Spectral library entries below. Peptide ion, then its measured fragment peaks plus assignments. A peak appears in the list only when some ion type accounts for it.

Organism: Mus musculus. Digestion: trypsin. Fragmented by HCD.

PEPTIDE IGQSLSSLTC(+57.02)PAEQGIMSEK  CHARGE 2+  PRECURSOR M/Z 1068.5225
pic 1837.868 intensité 75 <y17>
pic 1750.840 intensité 96 <y16>
pic 1637.755 intensité 458 <y15>
pic 1550.721 intensité 281 <y14>
pic 1463.692 intensité 226 <y13>
pic 1350.604 intensité 625 <y12>
pic 1249.557 intensité 439 <y11>
pic 1232.539 intensité 70 <y11-NH3>
pic 1089.525 intensité 1000 <y10>
pic 1071.516 intensité 73 <y10-H2O>
pic 992.469 intensité 93 <y9>
pic 921.434 intensité 180 <y8>
pic 792.393 intensité 214 <y7>
pic 775.367 intensité 170 <y7-NH3>
pic 664.334 intensité 358 <y6>
pic 655.341 intensité 79 <b7-H2O>
pic 607.314 intensité 81 <y5>
pic 596.304 intensité 96 <int PAEQGI>
pic 568.310 intensité 97 <b6-H2O>
pic 494.227 intensité 300 <y4>
pic 426.199 intensité 95 <int PAEQ>
pic 386.204 intensité 149 <b4>
pic 368.193 intensité 235 <b4-H2O>
pic 363.188 intensité 203 <y3>
pic 299.172 intensité 226 <b3>
pic 298.141 intensité 81 <int PAE>
pic 273.120 intensité 113 <int GQS>
pic 255.109 intensité 146 <int GQS-H2O>
pic 201.124 intensité 158 <int SL>
pic 186.088 intensité 91 <int GQ>
pic 173.129 intensité 67 <int SL-CO>
pic 171.113 intensité 66 <b2>
pic 147.113 intensité 110 <y1>
P(correct): 0.99